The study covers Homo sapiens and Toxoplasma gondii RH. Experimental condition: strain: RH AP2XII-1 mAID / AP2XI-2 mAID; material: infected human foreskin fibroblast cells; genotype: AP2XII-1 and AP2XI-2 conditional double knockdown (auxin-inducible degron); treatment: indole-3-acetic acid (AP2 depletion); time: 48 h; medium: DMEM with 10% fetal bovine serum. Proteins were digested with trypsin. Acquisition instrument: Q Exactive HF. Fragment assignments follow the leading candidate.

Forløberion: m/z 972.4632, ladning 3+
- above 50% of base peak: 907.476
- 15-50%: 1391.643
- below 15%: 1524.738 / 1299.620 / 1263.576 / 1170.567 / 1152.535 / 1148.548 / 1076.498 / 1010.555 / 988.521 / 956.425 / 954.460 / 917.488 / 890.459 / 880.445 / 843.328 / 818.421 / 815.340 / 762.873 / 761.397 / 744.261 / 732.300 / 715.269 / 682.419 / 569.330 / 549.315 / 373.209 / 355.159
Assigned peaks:
y3 +PEK	373.21
y5 +PV	569.33
y6 +L	682.42
y10	1010.56
y12 +EC[+57.0215]	1299.62
y15 +PGA	1524.74
y15++	762.87
b5	549.32
b7 +PN[+0.9840]	761.40
b8 +G	818.42
b9 +V	917.49
b10 +A	988.52
b11 +C[+57.0215]	1148.55
b12 +D	1263.58
b13 +Q	1391.64
Putative IDs:
1. HLLGQPN[+0.9840]GVAC[+57.0215]DQPGAEC[+57.0215]GGDVLPVPEK - almost certain
Modifications: deamidation on N7, carbamidomethylation on C11 and carbamidomethylation on C18; Chemical formula: C123H195N35O43S2; Theoretical neutral mass: 2914.3589 Da; Share of listed intensity explained: 42%; Backbone bonds with an ion: 13 of 27; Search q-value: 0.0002; Neutral mass: 2914.368 Da; Order not shown by the fragments: H1-Q5, P6-N7, P14-A16, E17-C18, G19-V22, P24-V25, P26-K28